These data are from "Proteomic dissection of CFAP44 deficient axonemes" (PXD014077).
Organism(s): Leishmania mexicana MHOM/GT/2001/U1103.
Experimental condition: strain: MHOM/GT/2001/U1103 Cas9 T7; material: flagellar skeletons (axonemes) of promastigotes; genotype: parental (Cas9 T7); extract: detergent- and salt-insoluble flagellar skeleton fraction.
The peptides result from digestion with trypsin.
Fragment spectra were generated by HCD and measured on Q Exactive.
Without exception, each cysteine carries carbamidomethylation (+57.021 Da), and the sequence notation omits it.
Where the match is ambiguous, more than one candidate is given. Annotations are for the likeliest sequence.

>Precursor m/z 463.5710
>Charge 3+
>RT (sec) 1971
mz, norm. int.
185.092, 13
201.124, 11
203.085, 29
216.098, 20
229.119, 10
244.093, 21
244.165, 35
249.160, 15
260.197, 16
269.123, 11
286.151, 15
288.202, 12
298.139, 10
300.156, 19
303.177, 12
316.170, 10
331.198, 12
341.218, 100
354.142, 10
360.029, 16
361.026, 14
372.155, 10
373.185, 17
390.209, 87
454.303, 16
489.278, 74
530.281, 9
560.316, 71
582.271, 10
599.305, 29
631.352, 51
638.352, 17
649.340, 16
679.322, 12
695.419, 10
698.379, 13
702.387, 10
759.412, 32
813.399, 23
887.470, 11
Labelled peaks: y3 at 390.209, y4 at 489.278, y5 at 560.316, y6 at 631.352, y8 at 759.412, b2 at 203.085, int(ADG) at 244.093, int(SQ) at 216.098, int(LAD) at 300.156, y3-NH3 at 373.185, y2-NH3 at 286.151, y2 at 303.177, y10 at 887.470, y7 at 702.387, b3 at 316.170
ID: AMLADGAGAAAVSQR
Probability correct: 99%
Not ruled out: none in contention
Modifications: none | Formula: C56H97N19O20S | Calculated monoisotopic mass: 1387.6878 Da | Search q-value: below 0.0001 | Protein match: EF-hand domain-containing protein (LMXM_11_0810, E9ANM5) | Organism: Leishmania mexicana | Precursor neutral mass: 1387.691 Da